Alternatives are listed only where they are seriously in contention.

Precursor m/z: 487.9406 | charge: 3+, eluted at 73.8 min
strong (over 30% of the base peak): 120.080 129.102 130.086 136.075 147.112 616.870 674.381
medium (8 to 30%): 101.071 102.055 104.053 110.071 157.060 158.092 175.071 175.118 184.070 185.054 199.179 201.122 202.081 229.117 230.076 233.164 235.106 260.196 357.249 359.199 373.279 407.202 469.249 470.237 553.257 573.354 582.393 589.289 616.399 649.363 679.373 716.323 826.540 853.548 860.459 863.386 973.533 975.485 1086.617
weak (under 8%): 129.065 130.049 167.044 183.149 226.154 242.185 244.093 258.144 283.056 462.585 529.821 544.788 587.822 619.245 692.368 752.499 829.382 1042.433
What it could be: {"NDSYRPIKDIIK": "almost certain"}
Mass error: +0.8 ppm
Cleavages seen: 8 of 11
Taxon: Saccharomyces cerevisiae
Neutral mass: 1460.800 Da
Annotation: {"147.11": "y1", "260.20": "y2", "373.28": "y3", "616.40": "y5", "826.54": "y7", "573.35": "y9^2", "616.87": "y10^2", "674.38": "y11^2", "230.08": "b2", "129.10": "y1-H2O", "130.09": "y1-NH3", "242.19": "y2-H2O", "619.25": "b5-NH3", "829.38": "b7-NH3", "202.08": "a2", "407.20": "int. SYR", "136.08": "immonium Y"}

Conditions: The sample was sourced from Saccharomyces cerevisiae. Protease for the digest: trypsin. Analysis was carried out on Q Exactive.